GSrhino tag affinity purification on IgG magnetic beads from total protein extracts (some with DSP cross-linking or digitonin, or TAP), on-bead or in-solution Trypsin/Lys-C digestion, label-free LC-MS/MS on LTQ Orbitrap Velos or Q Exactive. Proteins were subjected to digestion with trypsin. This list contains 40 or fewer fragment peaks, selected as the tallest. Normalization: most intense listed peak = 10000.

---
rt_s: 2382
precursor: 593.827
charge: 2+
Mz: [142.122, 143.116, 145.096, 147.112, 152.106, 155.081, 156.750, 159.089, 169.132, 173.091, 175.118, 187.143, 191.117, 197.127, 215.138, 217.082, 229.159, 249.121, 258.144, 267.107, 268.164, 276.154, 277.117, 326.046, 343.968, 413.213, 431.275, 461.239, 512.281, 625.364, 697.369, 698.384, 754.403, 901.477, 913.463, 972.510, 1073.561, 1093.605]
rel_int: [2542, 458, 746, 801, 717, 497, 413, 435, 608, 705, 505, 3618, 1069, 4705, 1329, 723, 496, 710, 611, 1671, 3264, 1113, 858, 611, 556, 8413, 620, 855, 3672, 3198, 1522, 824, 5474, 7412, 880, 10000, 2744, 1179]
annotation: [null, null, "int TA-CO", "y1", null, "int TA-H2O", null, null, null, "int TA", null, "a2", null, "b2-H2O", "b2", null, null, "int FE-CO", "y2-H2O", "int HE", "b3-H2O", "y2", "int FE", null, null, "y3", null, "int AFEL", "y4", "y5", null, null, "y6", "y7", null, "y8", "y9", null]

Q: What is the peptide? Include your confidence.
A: LTAFELVHEK
Match confidence: 0.99

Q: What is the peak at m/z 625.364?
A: For m/z 625.364, the assignment is y5: the last 5 residues (LVHEK), charge 1+.